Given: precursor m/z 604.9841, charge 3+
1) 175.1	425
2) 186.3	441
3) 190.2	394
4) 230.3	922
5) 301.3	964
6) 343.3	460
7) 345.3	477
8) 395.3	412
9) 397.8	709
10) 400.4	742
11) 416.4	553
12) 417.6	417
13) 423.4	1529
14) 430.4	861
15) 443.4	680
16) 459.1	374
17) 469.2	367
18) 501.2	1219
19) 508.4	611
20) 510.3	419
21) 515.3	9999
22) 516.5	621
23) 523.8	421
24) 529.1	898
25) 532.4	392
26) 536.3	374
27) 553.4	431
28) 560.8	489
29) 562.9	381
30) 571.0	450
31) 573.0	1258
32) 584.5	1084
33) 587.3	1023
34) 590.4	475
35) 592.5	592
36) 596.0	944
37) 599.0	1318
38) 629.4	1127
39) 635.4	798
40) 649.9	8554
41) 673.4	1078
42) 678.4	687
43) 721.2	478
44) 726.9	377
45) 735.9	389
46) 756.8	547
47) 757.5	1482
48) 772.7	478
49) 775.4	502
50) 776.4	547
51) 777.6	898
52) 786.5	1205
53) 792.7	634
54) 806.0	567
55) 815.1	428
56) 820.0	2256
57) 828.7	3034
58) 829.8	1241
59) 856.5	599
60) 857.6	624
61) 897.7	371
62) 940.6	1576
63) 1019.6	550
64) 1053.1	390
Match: no confident match
Neutral mass: 1811.930 Da

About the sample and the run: The sample comes from Mus musculus. Experimental condition: strain: Diversity Outbred; material: heart; mixed in run: 10 mice of ages 6, 12 and 18 months, both sexes. The proteins underwent trypsin digestion. Peptides were fragmented with CID and the spectra were recorded on Orbitrap Fusion. MS2 resolution: low (0.5 m/z tolerance).